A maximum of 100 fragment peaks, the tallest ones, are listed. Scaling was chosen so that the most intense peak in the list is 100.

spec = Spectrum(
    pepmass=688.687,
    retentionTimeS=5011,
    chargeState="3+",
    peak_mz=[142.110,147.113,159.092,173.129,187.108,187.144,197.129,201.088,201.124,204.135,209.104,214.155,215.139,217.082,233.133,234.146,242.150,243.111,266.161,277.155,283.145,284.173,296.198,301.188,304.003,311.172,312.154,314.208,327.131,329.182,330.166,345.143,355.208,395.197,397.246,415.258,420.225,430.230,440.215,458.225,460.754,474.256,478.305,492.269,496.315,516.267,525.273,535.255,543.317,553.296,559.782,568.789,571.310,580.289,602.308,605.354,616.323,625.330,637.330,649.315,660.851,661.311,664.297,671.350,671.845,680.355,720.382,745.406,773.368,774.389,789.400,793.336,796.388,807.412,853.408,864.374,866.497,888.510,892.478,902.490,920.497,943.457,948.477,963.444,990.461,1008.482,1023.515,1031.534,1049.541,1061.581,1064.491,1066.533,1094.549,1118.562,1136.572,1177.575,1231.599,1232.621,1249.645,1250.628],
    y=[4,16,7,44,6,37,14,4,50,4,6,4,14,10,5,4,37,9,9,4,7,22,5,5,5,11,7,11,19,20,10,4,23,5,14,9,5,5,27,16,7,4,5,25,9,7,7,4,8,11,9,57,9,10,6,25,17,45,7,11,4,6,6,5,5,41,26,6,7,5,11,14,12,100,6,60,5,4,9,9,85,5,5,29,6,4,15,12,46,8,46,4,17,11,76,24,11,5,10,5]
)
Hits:
* NQLQLSVGNAM(ox)FVQEELK	60%
Observed mass: 2063.039 Da
What each peak is:
y1: 147.113
b2: 243.111
y7: 892.478
y6: 745.406

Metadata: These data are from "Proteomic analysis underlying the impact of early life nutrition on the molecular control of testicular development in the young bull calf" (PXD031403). The material is from Bos taurus. Sample details: material: testes parenchyma. The protease here was trypsin. Peptides were fragmented with HCD and the spectra were recorded on Q Exactive.